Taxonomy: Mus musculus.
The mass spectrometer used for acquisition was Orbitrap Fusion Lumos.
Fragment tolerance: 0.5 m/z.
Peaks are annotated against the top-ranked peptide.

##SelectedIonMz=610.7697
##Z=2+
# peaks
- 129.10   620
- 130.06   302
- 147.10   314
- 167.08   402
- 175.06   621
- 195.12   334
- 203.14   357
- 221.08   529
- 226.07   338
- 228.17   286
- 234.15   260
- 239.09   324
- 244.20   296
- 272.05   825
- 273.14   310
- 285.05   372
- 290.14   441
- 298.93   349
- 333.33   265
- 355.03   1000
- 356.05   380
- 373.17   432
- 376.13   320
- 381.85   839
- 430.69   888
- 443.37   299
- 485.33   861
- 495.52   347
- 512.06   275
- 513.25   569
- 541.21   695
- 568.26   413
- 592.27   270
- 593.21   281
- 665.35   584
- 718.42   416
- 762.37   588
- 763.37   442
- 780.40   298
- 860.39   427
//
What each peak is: {"485.33": "y4", "763.37": "y6 +PT[Phospho]", "860.39": "y7 +P", "430.69": "y7^2+", "203.14": "b2 +SD", "290.14": "b3 +S", "568.26": "y5-98", "665.35": "y6-98", "333.33": "y6-98^2+", "762.37": "y7-98", "175.06": "a2 or y1"}
ID: SDSAPPT[Phospho]PVNR
Assignment confidence: 99%
Mods: phosphorylation on T7
Elemental formula: C47H78N15O21P
Bond coverage: 5 of 10
Measured neutral mass: 1219.525 Da
Residues the ladder does not order: S1-D2, P6-T7, P8-R11